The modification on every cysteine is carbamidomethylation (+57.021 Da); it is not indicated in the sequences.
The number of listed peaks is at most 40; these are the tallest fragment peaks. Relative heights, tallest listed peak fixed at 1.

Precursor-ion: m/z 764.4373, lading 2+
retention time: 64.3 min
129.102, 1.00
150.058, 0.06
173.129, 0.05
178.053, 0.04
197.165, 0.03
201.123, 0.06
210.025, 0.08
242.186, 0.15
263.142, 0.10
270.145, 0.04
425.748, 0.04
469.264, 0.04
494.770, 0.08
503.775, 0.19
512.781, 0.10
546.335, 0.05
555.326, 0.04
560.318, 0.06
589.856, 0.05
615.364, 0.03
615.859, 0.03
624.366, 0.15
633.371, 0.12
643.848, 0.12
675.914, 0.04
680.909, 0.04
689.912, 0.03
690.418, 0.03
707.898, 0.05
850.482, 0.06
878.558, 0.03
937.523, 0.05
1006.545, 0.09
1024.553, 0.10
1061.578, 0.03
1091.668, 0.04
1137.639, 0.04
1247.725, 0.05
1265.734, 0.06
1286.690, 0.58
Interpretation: IKPQGRVVNVSSIM - 99%
Modified residues: none
Monoisotopic mass: 1526.8603 Da
Precursor error: -0.2 ppm
Intensity explained: 46%
Bonds covered: 8 of 13
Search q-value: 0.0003
Observed mass: 1526.860 Da
Cleavage: one end was not made by the enzyme
Residues the ladder does not order: P3-Q4, G5-V8, N9-V10
Fragment matches:
m/z 150.06: y(1)
m/z 173.13: int. SI-CO
m/z 201.12: int. SI
m/z 242.19: b(2)
m/z 263.14: y(2)
m/z 546.34: b(10)++
m/z 589.86: b(11)++
m/z 624.37: b(12)-H2O++
m/z 633.37: b(12)++
m/z 643.85: y(12)++
m/z 680.91: b(13)-H2O++
m/z 689.91: b(13)++
m/z 690.42: b(13)++ iso1
m/z 707.90: y(13)++
m/z 878.56: b(8)
m/z 1061.58: y(10)
m/z 1091.67: b(10)
m/z 1247.73: b(12)-H2O
m/z 1265.73: b(12)
m/z 1286.69: y(12)

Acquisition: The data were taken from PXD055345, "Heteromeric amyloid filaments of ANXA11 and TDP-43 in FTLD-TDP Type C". The sample derives from Homo sapiens. The sample: material: prefrontal cortex, sarkosyl-insoluble filament extract; clinical group: FTLD-TDP type C; extract: sarkosyl-insoluble, chymotrypsin digest; fraction: 3. Digestion enzyme: chymotrypsin. The mass spectrometer used was Q Exactive Plus, with HCD as the fragmentation method.